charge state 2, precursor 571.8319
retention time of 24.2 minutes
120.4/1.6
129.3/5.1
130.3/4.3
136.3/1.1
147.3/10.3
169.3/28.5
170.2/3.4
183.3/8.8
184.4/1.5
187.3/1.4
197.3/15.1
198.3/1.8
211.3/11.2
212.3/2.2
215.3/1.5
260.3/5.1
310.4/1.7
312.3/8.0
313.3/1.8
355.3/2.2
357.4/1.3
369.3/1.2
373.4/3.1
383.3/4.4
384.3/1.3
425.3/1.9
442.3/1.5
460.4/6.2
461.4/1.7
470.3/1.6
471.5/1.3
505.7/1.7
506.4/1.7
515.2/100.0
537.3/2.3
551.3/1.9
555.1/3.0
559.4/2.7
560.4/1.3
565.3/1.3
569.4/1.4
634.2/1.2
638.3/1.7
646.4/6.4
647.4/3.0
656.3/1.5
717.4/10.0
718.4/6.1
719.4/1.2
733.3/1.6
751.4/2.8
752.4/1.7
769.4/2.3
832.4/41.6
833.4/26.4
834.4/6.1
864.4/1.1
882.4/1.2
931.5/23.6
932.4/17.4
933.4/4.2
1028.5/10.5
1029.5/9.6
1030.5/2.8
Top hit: NPTIVNFPIK
How sure: medium
Peak annotations: 515.2 -> y9^2 | 931.5 -> y8 | 932.4 -> y8 M+1 | 1028.5 -> y9 | 147.3 -> y1 | 717.4 -> y6 | 260.3 -> y2 | 769.4 -> b7-17

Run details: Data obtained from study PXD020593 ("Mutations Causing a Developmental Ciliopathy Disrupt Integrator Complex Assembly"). The study's record names Drosophila melanogaster and Homo sapiens. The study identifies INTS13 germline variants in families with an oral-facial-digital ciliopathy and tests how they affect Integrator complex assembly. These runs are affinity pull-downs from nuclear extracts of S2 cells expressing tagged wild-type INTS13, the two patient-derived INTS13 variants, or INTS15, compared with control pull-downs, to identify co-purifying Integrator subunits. Sample conditions: strain: S2. The protease used was trypsin. MS instrument: Orbitrap Fusion. Low-resolution MS/MS; allow 0.5 m/z on fragment masses.